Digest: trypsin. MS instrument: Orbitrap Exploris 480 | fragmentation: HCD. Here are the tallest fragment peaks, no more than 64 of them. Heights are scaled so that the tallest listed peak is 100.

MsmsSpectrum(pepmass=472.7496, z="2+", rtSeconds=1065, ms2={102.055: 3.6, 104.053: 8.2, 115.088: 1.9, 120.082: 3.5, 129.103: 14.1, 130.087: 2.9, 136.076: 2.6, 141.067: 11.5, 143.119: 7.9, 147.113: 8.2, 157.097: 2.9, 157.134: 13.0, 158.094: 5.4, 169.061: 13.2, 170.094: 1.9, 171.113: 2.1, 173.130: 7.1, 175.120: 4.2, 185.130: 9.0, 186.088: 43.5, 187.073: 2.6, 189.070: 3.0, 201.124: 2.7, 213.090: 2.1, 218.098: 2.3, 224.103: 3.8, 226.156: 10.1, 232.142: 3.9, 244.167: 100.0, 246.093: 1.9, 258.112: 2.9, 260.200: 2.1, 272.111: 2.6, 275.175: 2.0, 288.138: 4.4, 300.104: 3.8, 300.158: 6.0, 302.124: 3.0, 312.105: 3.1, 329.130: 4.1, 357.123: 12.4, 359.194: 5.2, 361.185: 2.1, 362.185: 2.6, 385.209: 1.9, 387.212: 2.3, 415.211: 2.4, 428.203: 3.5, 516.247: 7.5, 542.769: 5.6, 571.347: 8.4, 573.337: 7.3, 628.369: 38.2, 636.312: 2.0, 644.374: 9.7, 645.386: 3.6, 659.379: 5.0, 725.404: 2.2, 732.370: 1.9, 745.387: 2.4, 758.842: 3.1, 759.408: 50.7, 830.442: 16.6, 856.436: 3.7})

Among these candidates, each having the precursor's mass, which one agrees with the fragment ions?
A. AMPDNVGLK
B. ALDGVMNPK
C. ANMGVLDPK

C fits best.

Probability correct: 0.99
Fragment ions: Imm-M 104.053; y1-H2O 129.103; y1-NH3 130.087; y1 147.113; GV internal 157.097; a2 158.094; b2-NH3 169.061; b2 186.088; MG internal 189.070; NM-CO internal 218.098; y2-H2O 226.156; y2 244.167; NM internal 246.093; MGV internal 288.138; b3-NH3 300.104; b4-NH3 357.123; y3 359.194; GVLD internal 385.209; y5 571.347; y6 628.369; y7 759.408